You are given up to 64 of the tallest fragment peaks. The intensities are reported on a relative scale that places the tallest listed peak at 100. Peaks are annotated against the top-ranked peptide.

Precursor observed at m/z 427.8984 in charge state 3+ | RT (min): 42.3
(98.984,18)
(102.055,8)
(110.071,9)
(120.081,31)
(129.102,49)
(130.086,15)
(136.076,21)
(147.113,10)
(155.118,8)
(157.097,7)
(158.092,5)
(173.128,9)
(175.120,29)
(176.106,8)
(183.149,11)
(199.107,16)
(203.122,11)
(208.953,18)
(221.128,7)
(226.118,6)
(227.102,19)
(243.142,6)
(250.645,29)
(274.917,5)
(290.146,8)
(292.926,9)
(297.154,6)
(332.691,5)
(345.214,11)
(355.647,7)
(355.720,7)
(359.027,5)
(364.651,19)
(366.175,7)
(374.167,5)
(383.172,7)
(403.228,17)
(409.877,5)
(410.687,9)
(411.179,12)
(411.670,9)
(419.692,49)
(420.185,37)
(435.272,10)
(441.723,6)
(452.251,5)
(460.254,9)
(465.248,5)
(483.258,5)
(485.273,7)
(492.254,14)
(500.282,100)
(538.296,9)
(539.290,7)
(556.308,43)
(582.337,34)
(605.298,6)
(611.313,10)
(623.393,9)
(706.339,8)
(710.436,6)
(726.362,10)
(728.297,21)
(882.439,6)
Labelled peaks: 102.06 [immonium E], 158.09 [y1-NH3], 175.12 [y1], 226.12 [b2-NH3], 243.14 [b2], 250.65 [y4^2], 290.15 [y2], 403.23 [y3], 483.26 [y4-NH3], 485.27 [b4], 500.28 [y4], 538.30 [b5-H2O], 556.31 [b5], 611.31 [y5-H2O]
What it could be: {"NKLEAPEPIDR": "98%"}
PTMs: none | Elemental formula: C55H92N16O19 | Explained intensity: 31% | Backbone bonds with an ion: 7 of 10 | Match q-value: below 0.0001 | Protein: Glutamine synthetase (BATR1942_06540, A0ABM5LWZ5) | Residues: 360-370 | Neutral mass: 1280.673 Da

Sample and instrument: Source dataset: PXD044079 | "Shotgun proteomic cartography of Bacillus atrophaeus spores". The sample originates from Bacillus atrophaeus ATCC 9372. Sample conditions: strain: ATCC 9372; material: spores; extract: SDS-PAGE single band, trypsin digest. The sample was digested using trypsin. Instrument = Q Exactive HF.